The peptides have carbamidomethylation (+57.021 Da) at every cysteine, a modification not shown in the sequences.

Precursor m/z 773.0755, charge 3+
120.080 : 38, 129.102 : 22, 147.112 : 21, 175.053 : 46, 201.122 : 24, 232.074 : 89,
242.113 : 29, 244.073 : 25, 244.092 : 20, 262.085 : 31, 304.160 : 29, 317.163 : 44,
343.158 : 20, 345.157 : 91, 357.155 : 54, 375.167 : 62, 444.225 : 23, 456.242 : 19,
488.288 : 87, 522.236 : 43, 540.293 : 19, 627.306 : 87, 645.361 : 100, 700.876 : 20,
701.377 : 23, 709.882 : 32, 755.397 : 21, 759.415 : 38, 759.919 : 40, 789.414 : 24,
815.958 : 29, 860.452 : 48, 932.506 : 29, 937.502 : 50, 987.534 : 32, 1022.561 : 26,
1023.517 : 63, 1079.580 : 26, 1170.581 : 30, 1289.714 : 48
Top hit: [Carbamyl]-MGLVDQLVEPLGPGLKPPEER (99%)
Mods: carbamylation on the N-terminus | Chemical formula: C102H169N27O32S | Theoretical neutral mass: 2316.2148 Da | Bonds covered: 13 of 20 | Protein match: Trifunctional enzyme subunit alpha, mitochondrial (HADHA, P40939) | Protein positions: 215-235 | Protein's organism: Homo sapiens
What each peak is: 645.361 y12++, 345.157 b3+, 232.074 b2+, 627.306 y5+, 937.502 y17++, 1289.714 y12+, 175.053 b1+, 317.163 a3+, 759.919 y14++ M+1, 759.415 y14++, 709.882 y13++, 304.160 y2+, 815.958 y15++, 1079.580 y10+, 1022.561 y9+, 701.377 y13-H2O++ M+1, 444.225 b4+, 755.397 y6+, 244.092 DQ internal, 343.158 VDQ internal, 700.876 y13-H2O++, 456.242 LVDQ internal, 540.293 y10++

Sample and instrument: Derived from Homo sapiens. Sample details: run type: fraction series; strain: HEK293; material: cells; dose: 1 mg peptide; fraction: 01. The protein sample was treated with trypsin for digestion. Frag. method: HCD.